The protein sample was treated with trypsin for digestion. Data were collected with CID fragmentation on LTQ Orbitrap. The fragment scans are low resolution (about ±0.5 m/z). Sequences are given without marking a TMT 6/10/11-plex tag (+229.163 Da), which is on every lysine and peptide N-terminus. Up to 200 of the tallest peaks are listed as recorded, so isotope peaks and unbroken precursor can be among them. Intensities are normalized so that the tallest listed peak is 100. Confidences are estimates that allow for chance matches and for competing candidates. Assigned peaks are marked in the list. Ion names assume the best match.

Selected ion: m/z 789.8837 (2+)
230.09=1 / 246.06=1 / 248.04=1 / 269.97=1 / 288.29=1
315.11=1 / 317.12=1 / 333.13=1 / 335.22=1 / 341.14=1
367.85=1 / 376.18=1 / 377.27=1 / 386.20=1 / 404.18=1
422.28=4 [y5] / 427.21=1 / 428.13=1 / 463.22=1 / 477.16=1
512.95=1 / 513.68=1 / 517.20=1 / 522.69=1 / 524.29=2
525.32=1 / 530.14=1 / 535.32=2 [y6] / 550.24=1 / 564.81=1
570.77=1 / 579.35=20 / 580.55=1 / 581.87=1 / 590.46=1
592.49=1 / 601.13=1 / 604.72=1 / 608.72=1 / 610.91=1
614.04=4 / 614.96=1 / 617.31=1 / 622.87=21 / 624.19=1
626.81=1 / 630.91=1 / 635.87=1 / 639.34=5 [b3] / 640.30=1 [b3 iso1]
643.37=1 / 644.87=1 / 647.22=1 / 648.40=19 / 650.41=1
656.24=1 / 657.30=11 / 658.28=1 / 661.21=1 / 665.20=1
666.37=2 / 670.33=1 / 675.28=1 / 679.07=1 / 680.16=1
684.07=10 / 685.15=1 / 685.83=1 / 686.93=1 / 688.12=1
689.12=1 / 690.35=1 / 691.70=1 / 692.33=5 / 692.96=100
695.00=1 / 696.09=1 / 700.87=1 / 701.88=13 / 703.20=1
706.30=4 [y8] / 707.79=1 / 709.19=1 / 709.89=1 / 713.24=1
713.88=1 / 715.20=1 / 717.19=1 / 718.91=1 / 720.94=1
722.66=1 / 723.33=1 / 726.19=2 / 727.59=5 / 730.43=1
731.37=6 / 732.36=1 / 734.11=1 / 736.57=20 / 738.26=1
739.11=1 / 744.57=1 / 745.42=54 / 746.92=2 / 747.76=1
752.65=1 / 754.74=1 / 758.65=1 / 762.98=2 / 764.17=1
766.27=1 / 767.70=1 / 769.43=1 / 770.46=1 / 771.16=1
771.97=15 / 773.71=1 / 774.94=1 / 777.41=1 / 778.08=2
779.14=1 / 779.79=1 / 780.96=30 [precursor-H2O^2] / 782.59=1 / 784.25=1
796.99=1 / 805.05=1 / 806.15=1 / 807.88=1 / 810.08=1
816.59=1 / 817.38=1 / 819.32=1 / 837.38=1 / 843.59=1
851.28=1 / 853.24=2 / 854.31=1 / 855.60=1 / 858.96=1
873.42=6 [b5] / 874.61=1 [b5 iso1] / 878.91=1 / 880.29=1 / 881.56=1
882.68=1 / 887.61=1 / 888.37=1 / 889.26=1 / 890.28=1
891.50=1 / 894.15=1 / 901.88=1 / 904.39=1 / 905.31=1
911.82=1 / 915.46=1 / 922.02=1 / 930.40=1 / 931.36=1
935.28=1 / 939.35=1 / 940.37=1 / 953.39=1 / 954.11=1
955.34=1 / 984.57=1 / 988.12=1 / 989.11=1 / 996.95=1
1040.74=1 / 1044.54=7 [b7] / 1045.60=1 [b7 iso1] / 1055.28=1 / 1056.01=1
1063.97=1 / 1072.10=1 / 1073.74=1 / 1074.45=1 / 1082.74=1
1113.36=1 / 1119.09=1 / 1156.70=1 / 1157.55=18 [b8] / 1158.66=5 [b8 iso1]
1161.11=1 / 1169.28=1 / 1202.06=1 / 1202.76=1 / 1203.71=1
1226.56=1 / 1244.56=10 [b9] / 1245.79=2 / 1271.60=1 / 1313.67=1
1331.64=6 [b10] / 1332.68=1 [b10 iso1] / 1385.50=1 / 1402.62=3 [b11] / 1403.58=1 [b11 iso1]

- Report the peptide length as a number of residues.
  The peptide is 13 residues long.

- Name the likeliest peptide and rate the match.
  FFDSFGNLSSASA - near certain, 99%

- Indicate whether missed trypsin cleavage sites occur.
  Missed cleavages: none.

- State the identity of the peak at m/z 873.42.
  The m/z 873.42 peak is b5, meaning the first 5 residues (FFDSF), charge 1+.

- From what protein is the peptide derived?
  Hemoglobin subunit gamma-2 (HBG2, P69892), residues 42 to 54 (other genes whose proteins hold it: 1).